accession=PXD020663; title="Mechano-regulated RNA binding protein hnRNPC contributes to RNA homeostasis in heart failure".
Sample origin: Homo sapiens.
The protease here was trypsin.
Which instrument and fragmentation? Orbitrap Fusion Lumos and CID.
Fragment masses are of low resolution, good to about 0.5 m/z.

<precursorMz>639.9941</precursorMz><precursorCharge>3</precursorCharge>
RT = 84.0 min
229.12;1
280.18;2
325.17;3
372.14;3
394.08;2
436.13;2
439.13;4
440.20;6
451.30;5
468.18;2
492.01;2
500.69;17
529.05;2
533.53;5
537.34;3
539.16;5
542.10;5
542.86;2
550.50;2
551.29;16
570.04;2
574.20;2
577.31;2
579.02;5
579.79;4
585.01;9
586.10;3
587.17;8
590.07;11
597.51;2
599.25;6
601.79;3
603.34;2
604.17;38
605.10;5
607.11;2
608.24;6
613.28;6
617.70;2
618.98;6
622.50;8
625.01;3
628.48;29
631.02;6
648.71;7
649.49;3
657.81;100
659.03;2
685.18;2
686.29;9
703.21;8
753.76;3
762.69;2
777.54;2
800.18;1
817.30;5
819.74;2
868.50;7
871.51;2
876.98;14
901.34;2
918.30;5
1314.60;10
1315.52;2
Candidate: [TMTpro]-YAFGQETNVPLNNF [0.99]
Chemical formula: C82[13C]7H129N19[15N]2O26
Monoisotopic mass: 1916.9593 Da
Explained intensity: 61%
Bond coverage: 9 of 13
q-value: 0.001
Protein: NADH dehydrogenase [ubiquinone] 1 alpha subcomplex subunit 2 (NDUFA2, O43678)
Position in protein: 69-82
Observed mass: 1916.960 Da
Stretches of unproven order: G4-E6, P10-L11
Assignments:
394.08 → y3
604.17 → y5
703.21 → y6
817.30 → y7
918.30 → y8
468.18 → b1
539.16 → b2
686.29 → b3
500.69 → b6++
551.29 → b7++
1314.60 → b9
657.81 → b9++
876.98 → b13++
587.17 → y5-NH3
901.34 → y8-NH3
599.25 → b8-H2O++
648.71 → b9-H2O++
753.76 → b11-H2O++
440.20 → a1
605.10 → y5 iso1
1315.52 → b9 iso1